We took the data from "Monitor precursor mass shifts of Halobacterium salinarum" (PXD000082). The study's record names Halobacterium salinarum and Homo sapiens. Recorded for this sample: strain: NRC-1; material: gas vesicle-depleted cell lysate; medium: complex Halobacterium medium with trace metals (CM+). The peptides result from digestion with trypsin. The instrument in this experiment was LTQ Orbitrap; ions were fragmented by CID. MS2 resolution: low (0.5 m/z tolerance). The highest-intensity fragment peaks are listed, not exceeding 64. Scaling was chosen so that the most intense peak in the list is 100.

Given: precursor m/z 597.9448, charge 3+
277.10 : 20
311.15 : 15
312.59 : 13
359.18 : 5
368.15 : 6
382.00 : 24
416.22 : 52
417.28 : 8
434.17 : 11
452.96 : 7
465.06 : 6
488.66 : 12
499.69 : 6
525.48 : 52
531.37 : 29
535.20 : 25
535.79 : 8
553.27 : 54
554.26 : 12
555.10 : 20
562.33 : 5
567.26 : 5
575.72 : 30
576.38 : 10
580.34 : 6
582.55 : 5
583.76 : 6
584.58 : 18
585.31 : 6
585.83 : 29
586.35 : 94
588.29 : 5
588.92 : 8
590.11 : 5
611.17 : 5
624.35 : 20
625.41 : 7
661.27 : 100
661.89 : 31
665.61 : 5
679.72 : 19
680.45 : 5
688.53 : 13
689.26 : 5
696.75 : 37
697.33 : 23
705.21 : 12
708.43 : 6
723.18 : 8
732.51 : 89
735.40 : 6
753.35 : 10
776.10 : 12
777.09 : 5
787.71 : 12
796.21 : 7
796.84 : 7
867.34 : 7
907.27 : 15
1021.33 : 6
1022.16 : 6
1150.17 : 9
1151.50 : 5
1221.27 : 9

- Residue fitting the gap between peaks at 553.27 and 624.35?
  The observed gap, 71.08, agrees with the residue mass of alanine (A), 71.04.

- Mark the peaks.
  277.10 -> y5(2+), 311.15 -> b3-H2O, 312.59 -> y6(2+), 359.18 -> y3, 382.00 -> b4-H2O, 416.22 -> y4, 417.28 -> y4 M+1, 434.17 -> y8(2+), 465.06 -> y13(3+), 488.66 -> y14(3+), 499.69 -> y9(2+), 531.37 -> y15(3+), 535.20 -> y10(2+) or y5-H2O, 553.27 -> y5, 554.26 -> y5 M+1, 555.10 -> y16(3+), 575.72 -> b11-H2O(2+), 583.76 -> y11-H2O(2+), 584.58 -> b11(2+) or y11-NH3(2+), 624.35 -> y6, 625.41 -> y6 M+1, 661.27 -> y12(2+), 679.72 -> b13-H2O(2+), 696.75 -> y13(2+), 705.21 -> b7-H2O, 708.43 -> b14-H2O(2+), 723.18 -> b7, 732.51 -> y14(2+), 735.40 -> y7-H2O, 753.35 -> y7, 796.21 -> y15(2+), 867.34 -> y8, 907.27 -> b9-H2O, 1021.33 -> b10-H2O, 1151.50 -> b11-NH3

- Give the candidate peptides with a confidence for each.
  1. EAQAAHDAMNEAHGALR (prob. 99%)

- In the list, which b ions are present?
  b7.

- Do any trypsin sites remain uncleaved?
  It has none.

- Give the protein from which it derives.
  Fumarate hydratase class II (fumC, Q9HQ29, Halobacterium salinarum), residues 266 to 282.

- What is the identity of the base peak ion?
  That peak, m/z 661.27, is y12(2+): the last 12 residues (HDAMNEAHGALR), charge 2+.